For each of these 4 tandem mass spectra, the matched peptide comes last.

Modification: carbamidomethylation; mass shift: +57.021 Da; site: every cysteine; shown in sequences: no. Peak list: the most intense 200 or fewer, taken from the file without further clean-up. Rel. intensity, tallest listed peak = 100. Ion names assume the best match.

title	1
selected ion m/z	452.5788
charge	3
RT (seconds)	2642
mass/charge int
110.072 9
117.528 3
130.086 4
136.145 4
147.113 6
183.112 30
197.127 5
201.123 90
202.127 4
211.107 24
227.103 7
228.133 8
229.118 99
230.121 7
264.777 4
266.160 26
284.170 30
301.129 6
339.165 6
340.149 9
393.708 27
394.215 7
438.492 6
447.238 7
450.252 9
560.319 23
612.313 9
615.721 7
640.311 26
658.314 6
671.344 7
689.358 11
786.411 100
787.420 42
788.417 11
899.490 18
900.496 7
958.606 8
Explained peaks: 110.072 immonium H | 130.086 y_1-17 | 147.113 y_1 | 201.123 a_2 | 202.127 a_2 iso1 | 211.107 b_2-18 | 227.103 int. PE | 229.118 b_2 | 230.121 b_2 iso1 | 266.160 y_2-18 | 284.170 y_2 | 301.129 int. YH | 393.708 y_6(2+) | 447.238 y_3 | 450.252 y_7(2+) | 560.319 y_4 | 640.311 int. PELYH | 671.344 y_5-18 | 689.358 y_5 | 786.411 y_6 | 787.420 y_6 iso1 | 788.417 y_6 iso2 | 899.490 y_7 | 900.496 y_7 iso1
Proposed sequence: VEVQ[Deamidated]LPELYHK
ID confidence: good
Mass error: +1.0 ppm; Explained intensity: 84%; Organism: Homo sapiens; Order not fixed by the main ion series: V1-E2, V3-Q4

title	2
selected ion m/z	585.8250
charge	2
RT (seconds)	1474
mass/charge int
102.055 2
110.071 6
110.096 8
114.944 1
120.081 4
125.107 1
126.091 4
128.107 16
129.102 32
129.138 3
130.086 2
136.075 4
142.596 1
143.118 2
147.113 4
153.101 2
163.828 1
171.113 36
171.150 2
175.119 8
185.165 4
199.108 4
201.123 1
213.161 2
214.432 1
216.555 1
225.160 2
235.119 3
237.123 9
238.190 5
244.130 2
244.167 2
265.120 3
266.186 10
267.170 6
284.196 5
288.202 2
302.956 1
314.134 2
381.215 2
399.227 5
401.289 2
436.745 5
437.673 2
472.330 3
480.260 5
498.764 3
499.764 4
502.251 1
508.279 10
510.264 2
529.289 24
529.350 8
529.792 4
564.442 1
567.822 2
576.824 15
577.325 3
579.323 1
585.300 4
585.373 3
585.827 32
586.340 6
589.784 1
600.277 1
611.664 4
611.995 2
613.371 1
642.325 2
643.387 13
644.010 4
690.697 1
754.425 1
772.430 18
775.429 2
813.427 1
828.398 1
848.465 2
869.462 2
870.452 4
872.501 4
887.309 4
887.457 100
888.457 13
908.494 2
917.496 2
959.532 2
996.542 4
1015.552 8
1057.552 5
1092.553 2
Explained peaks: 102.055 immonium E | 128.107 a_1 | 175.119 y_1 | 244.130 int. KD | 266.186 b_2-18 | 267.170 b_2-17 | 284.196 b_2 | 288.202 y_2 | 381.215 b_3-18 | 399.227 b_3 | 401.289 y_3 | 499.764 y_9-17(2+) | 508.279 y_9(2+) | 529.350 y_5 | 576.824 prec-18(2+) | 577.325 prec-18(2+) iso1 | 585.827 prec(2+) | 643.387 y_6 | 754.425 y_7-18 | 772.430 y_7 | 887.457 y_8 | 888.457 y_8 iso1 | 996.542 b_9 | 1015.552 y_9
Proposed sequence: [Acetyl]-LKDENGALIR
ID confidence: firm
Mass error: -4.3 ppm; Explained intensity: 52%; Order not fixed by the main ion series: G6-A7

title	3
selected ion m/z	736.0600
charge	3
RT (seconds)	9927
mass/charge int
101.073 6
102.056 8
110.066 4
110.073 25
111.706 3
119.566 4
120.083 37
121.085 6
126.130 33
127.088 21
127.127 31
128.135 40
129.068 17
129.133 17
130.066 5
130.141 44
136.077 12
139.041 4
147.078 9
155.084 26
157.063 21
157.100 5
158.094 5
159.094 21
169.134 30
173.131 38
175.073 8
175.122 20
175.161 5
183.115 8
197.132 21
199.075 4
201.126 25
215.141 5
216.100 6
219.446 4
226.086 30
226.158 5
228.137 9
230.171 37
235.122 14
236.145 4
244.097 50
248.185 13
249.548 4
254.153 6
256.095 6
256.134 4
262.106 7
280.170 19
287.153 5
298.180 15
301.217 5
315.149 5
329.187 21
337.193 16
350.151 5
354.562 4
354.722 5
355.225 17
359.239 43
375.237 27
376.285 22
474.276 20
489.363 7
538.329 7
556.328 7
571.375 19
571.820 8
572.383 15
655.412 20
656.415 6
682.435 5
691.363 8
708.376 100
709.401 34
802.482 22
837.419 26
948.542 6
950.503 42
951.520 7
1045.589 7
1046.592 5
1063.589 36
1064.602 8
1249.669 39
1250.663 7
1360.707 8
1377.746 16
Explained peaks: 101.073 immonium Q | 102.056 immonium E | 110.073 immonium H | 147.078 a_2 | 157.063 b_2-18 | 158.094 y_1-17 | 159.094 immonium W | 175.073 b_2 | 175.122 y_1 | 244.097 b_3-18 | 262.106 b_3 | 359.239 y_3 | 474.276 y_4 | 691.363 y_6-17 | 708.376 y_6 | 837.419 y_7 | 950.503 y_8 | 1045.589 y_9-18 | 1046.592 y_9-18 iso1 | 1063.589 y_9 | 1249.669 y_10 | 1250.663 y_10 iso1 | 1360.707 y_11-17 | 1377.746 y_11
Proposed sequence: SSSLGPVTVQWLLEPHDAIR as its M+1 isotope
ID confidence: good
Explained intensity: 37%; Organism: Homo sapiens; Order not fixed by the main ion series: L4-V9, P15-H16, A18-I19

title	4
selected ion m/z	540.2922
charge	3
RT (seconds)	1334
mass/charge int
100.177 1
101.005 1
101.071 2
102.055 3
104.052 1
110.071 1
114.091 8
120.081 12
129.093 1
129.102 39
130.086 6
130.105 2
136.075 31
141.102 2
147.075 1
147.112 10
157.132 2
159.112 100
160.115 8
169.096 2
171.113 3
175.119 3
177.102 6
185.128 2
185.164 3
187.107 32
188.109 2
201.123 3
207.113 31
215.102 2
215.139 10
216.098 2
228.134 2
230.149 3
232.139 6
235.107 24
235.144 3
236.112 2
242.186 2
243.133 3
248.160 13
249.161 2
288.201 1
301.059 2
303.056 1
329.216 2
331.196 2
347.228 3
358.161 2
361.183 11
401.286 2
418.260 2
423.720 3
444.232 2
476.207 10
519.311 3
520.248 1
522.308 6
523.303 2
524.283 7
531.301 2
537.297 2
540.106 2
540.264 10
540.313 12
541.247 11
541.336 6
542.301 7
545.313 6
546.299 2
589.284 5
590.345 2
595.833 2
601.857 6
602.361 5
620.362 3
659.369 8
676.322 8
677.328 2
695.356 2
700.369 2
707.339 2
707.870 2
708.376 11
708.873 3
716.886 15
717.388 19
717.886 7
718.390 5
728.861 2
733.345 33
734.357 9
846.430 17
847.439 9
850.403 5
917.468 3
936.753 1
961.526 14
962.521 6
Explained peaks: 129.102 y_1-18 | 130.086 y_1-17 | 130.105 y_1-18 iso1 | 147.112 y_1 | 159.112 a_2 | 160.115 a_2 iso1 | 169.096 b_2-18 | 171.113 int. AV | 187.107 b_2 | 188.109 b_2 iso1 | 201.123 y_4-17(2+) | 215.102 int. VD | 216.098 int. NT | 228.134 int. NL | 230.149 y_2-18 | 242.186 int. LK | 248.160 y_2 | 249.161 y_2 iso1 | 329.216 y_3-18 | 347.228 y_3 | 418.260 y_4 | 519.311 y_5 | 545.313 y_10(2+) | 601.857 y_11(2+) | 602.361 y_11(2+) iso1 | 620.362 y_6 | 659.369 y_12(2+) | 707.870 y_13-18(2+) | 708.376 y_13-17(2+) | 708.873 y_13-17(2+) iso1 | 716.886 y_13(2+) | 717.388 y_13(2+) iso1 | 717.886 y_13(2+) iso2 | 718.390 y_13(2+) iso3 | 961.526 y_9
Proposed sequence: SVDDLKNLNTTAVTK
ID confidence: firm
Mass error: -1.6 ppm; Explained intensity: 48%; Organism: Homo sapiens; Order not fixed by the main ion series: S1-V2, N7-N9

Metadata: Organism(s): Homo sapiens. Protein cleavage by trypsin. The method of fragmentation was HCD.